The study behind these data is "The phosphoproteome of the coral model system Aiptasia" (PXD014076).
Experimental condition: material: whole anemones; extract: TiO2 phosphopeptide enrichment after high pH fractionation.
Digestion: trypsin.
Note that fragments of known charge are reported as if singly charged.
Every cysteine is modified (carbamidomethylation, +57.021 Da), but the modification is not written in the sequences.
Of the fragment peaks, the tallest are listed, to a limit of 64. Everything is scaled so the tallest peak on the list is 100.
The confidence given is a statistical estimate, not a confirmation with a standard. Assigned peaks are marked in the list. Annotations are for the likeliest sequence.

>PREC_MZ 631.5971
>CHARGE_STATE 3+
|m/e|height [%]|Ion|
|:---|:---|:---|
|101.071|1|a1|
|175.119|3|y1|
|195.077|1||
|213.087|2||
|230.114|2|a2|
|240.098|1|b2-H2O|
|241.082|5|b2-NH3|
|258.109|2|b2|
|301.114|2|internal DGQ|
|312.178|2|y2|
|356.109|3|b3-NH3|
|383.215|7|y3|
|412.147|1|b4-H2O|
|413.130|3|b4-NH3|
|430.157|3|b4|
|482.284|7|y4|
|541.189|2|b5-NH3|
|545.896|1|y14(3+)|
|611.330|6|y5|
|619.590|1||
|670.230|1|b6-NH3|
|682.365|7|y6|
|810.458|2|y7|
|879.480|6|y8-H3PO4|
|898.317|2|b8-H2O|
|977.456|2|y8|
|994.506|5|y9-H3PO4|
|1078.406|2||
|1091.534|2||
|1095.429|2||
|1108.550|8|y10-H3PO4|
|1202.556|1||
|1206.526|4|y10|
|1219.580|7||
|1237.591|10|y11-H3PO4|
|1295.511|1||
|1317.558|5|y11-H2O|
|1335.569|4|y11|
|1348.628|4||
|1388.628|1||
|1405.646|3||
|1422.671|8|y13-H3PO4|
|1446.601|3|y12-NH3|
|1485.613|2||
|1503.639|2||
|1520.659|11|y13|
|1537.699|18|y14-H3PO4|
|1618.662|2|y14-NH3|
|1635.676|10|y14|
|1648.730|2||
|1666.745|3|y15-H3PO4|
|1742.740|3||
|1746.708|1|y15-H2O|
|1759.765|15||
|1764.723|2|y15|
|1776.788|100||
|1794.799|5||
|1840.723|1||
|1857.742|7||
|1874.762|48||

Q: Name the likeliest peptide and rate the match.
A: QEDGQENDS[+79.9663]KAEVAHR (0.99)